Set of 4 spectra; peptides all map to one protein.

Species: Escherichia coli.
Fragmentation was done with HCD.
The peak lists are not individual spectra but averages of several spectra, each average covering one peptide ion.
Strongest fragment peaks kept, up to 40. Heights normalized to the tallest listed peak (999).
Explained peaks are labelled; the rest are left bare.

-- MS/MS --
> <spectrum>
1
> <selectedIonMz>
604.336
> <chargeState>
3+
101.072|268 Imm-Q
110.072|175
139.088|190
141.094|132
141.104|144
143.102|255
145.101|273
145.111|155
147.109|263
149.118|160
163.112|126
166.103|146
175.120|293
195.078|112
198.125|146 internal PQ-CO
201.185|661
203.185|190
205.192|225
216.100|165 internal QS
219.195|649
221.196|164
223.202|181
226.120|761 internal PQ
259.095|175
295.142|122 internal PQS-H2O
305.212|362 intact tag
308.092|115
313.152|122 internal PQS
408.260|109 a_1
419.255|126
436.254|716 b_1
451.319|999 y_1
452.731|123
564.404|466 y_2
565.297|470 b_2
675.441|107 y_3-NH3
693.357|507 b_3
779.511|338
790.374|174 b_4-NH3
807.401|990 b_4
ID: (itraq8)-MEQNPQSQLK(itraq8) [very high, 99%]

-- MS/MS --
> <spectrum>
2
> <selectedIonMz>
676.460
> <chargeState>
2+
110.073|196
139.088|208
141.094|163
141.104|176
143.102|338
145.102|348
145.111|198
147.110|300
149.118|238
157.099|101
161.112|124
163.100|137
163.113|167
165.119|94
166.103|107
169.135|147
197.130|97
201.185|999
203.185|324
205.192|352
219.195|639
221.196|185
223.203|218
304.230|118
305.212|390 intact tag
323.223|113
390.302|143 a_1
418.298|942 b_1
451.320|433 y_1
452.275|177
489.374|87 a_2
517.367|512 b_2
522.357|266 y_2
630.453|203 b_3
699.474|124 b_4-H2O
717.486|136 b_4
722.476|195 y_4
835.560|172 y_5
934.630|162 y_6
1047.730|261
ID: (itraq8)-LVISIAK(itraq8) [very high, 99%]

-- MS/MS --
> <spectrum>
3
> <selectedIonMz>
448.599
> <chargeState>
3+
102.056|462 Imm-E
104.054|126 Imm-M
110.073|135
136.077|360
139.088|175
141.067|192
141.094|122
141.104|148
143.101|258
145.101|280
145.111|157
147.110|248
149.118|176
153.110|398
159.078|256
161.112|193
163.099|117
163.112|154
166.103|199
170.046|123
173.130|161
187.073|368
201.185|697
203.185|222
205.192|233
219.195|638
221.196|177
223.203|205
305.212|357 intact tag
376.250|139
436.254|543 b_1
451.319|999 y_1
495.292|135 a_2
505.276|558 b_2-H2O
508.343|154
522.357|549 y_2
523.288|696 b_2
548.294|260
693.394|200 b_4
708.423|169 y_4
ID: (itraq8)-MSIGEAK(itraq8) [very high, 99%]

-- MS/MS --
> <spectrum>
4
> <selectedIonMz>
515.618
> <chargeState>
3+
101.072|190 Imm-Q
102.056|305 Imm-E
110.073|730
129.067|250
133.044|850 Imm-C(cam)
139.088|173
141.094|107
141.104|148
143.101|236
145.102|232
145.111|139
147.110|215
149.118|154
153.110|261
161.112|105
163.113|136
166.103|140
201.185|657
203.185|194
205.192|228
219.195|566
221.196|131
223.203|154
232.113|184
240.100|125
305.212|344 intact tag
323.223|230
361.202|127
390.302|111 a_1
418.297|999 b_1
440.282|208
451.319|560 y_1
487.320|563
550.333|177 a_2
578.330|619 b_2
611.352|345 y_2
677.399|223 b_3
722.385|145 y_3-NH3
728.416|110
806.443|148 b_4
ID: (itraq8)-LC(cam)VEQC(cam)K(itraq8) [very high, 99%]

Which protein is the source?
RNA polymerase sigma factor RpoD (rpoD, P00579).

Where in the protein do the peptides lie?
MEQNPQSQLK (1-10), LCVEQCK (290-296), MSIGEAK (365-371), LVISIAK (386-392).

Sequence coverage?
31 of 613 residues covered (5%).